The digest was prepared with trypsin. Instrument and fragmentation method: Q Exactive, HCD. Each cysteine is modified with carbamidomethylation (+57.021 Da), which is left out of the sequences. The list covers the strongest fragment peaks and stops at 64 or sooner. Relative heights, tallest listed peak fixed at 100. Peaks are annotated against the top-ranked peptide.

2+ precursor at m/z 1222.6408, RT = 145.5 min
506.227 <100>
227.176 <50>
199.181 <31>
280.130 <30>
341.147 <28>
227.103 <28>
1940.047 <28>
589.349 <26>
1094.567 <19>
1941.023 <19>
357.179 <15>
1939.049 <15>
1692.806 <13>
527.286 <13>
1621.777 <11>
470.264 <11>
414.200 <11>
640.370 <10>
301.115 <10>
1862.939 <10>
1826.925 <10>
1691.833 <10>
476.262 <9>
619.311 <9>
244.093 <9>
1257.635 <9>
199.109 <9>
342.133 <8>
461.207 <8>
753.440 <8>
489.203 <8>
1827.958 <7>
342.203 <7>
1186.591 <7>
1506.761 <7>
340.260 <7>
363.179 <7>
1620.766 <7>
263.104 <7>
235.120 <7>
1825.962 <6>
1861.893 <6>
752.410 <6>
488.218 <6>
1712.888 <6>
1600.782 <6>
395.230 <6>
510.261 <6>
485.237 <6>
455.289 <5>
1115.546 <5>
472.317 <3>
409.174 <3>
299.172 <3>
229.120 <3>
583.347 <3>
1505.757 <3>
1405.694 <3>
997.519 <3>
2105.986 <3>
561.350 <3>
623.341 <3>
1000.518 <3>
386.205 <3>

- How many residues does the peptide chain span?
  21 amino acid residues.

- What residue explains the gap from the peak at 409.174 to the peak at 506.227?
  The observed gap, 97.053, agrees with the residue mass of proline (P), 97.053.

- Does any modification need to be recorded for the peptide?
  Negative.

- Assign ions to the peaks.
  - y2, 280.130
- y3, 409.174
- y4, 506.227
- y5, 619.311
- y8, 997.519
- y9, 1094.567
- y10, 1257.635
- y12, 1505.757
- y13, 1620.766
- y14, 1691.833
- y16, 1861.893
- b2, 227.176
- b3, 340.260
- b4, 455.289
- b5, 583.347
- b6, 640.370
- b15, 1712.888
- b16, 1825.962
- b17, 1939.049
- y2-NH3, 263.104
- y4-H2O, 488.218
- y4-NH3, 489.203
- b6-NH3, 623.341
- a2, 199.181
- int. PE-CO, 199.109
- int. PE, 227.103
- int. ID, 229.120
- int. PH, 235.120
- int. DQ, 244.093
- int. QGL, 299.172
- int. DQG, 301.115
- int. PEN, 341.147
- int. LID, 342.203
- int. IDQ, 357.179
- int. PHQ, 363.179
- int. IDQG, 414.200
- int. LIDQ, 470.264
- int. PHQL, 476.262
- int. PHQLL, 589.349
- y13 isotope, 1621.777
- b17 isotope, 1940.047

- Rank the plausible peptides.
  ILIDQGLADTFYPHQLLPENF
Confidence in the match: 99%

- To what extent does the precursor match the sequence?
  Theoretical m/z 1222.6285; mass error +10.1 ppm.

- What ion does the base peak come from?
  m/z 506.227, ion y4, the last 4 residues (PENF), charge 1+.